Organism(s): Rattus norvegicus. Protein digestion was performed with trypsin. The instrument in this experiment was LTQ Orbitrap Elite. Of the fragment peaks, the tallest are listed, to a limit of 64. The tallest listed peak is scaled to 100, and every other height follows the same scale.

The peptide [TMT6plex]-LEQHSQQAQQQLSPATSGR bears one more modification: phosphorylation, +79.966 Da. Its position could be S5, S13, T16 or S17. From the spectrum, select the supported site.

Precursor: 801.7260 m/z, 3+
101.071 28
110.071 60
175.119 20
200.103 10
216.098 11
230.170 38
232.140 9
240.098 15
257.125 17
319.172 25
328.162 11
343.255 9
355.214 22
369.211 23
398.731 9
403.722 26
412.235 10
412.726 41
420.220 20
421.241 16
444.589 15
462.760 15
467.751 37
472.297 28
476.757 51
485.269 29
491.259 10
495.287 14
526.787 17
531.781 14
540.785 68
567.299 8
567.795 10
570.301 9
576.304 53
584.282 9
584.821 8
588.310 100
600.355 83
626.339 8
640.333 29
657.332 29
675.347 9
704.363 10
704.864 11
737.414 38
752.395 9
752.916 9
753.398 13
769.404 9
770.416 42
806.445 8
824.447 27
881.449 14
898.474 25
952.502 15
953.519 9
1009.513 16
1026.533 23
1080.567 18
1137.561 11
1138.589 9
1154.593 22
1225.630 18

The modification sits at S13, so the peptide is [TMT6plex]-LEQHSQQAQQQLS[Phospho]PATSGR. When tested against y4 at 420.220, y5 at 491.259 and y6 at 588.310, the placement at S13 holds and the placement at T16 does not. y3 at 319.172, y4 at 420.220 and y6 at 588.310: consistent with S13, not with S17. The signal assigned to b6^2+ at 476.757, b7^2+ at 540.785 and b8^2+ at 576.304 is compatible with S13 and not with S5.

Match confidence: 99%
Identified fragments: y1 +R (175.119), y2 +G (232.140), y3 +S (319.172), y4 +T (420.220), y5 +A (491.259), y6 +P (588.310), b1 +[TMT6plex]-L (343.255), b2 +E (472.297), b3 +Q (600.355), b4 +H (737.414), b4^2+ (369.211), b5 +S (824.447), b5^2+ (412.726), b6 +Q (952.502), b6^2+ (476.757), b7 +Q (1080.567), b7^2+ (540.785), b8^2+ +A (576.304), b9^2+ +Q (640.333), b10^2+ +Q (704.363), y6-18 (570.301), y7-98 (657.332), y8-98 (770.416), y9-98 (898.474), y10-98 (1026.533), y11-98 (1154.593), y12-98 (1225.630), b5-18^2+ (403.722), b6-18^2+ (467.751), b7-18^2+ (531.781), b8-18^2+ (567.299), b8-17^2+ (567.795), internal-QA (200.103), internal-SQ (216.098), internal-QQ (257.125), internal-QQA (328.162), Q immonium (101.071), H immonium (110.071), intact tag (230.170), b10^2+ iso1 (704.864)